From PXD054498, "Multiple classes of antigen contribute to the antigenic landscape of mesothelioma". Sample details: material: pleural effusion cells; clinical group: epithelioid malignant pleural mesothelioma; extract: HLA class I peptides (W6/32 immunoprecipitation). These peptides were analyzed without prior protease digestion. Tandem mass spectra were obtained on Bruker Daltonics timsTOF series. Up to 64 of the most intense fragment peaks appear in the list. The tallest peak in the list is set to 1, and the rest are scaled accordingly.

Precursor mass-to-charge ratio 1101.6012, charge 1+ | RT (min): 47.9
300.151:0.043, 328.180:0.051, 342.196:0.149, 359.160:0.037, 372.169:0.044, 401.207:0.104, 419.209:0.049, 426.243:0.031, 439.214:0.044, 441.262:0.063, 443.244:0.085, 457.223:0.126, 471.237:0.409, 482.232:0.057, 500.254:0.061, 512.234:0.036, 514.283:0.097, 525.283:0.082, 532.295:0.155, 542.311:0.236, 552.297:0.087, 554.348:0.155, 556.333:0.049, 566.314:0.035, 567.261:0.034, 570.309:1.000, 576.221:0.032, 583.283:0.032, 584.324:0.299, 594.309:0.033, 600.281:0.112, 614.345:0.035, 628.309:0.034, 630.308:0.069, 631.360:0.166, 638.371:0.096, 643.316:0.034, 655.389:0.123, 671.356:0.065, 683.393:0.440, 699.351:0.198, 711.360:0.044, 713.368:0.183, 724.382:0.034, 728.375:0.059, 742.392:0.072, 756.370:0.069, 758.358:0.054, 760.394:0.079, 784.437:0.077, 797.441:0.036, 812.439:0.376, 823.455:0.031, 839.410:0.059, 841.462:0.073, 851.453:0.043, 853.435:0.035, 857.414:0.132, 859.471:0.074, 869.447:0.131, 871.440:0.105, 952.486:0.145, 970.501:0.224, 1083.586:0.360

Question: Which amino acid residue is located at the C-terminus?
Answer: That is leucine or isoleucine (L/I).

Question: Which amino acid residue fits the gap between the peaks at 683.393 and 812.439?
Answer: The peaks are 129.046 apart, matching glutamate (E) with residue mass 129.043.

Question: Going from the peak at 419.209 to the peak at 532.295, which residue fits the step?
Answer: The difference is 113.086, which corresponds to leucine or isoleucine (L/I), residue mass 113.084.

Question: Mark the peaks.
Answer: internal IEG = 300.151; internal VEV = 328.180; b3 = 342.196; y4 = 419.209; internal VEVI = 441.262; a4 = 443.244; internal EVEV = 457.223; b4 = 471.237; y5-H2O = 514.283; y5 = 532.295; a5 = 542.311; b5-H2O = 552.297; b5 = 570.309; y6 = 631.360; a6 = 655.389; b6 = 683.393; y7-H2O = 742.392; y7 = 760.394; a7 = 784.437; b7 = 812.439; y8-H2O = 841.462; b8-H2O = 851.453; y8 = 859.471; b8 = 869.447; b9-H2O = 952.486; b9 = 970.501; p-H2O = 1083.586

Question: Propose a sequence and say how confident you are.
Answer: {"LEVEVIEGTL": 0.99}

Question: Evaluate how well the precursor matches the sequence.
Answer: The m/z should be 1101.6038 in theory, so the error is -2.3 ppm.

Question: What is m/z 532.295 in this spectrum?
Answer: The identity of the m/z 532.295 peak is y5: the last 5 residues (IEGTL), charge 1+.

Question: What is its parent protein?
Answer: Multifunctional methyltransferase subunit TRM112-like protein (TRMT112, Q9UI30), residues 89 to 98.